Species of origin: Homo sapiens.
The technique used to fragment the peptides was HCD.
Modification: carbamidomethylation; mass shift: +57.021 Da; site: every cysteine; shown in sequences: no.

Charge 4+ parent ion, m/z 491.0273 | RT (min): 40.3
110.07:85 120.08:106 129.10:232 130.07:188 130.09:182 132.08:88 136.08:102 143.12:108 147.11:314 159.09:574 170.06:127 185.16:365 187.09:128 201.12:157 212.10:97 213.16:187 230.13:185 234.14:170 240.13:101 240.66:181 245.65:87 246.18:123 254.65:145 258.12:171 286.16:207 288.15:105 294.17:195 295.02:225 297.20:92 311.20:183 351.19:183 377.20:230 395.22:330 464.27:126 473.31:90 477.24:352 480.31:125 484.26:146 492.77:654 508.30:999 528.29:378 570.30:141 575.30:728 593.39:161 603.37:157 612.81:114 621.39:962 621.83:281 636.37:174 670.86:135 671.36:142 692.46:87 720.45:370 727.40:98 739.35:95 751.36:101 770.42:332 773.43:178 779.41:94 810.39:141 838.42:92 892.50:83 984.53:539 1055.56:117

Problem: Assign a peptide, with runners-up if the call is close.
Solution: RHTLLVWAPNHYQVVK
Confidence: 99%

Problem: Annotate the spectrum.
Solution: 147.11 y1 +K; 246.18 y2 +V; 473.31 y4 +QV; 636.37 y5 +Y; 773.43 y6 +H; 984.53 y8 +PN; 492.77 y8++; 1055.56 y9 +A; 528.29 y9++; 670.86 y11++ +VW; 727.40 y12++ +L; 294.17 b2 +RH; 395.22 b3 +T; 508.30 b4 +L; 254.65 b4++; 311.20 b5++ +L; 720.45 b6 +V; 129.10 y1-H2O; 130.09 y1-NH3; 484.26 y8-NH3++; 612.81 y10-NH3++; 377.20 b3-H2O; 245.65 b4-H2O++; 603.37 b5-H2O; 480.31 a4; 692.46 a6; 185.16 internal LV-CO; 212.10 internal PN; 213.16 internal LV; 230.13 internal WA-CO; 258.12 internal WA; 286.16 internal VW; 739.35 internal PNHYQV; 110.07 immonium H; 136.08 immonium Y; 159.09 immonium W; 671.36 y11++ isotope

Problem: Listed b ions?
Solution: b2, b3, b4, b5 and b6.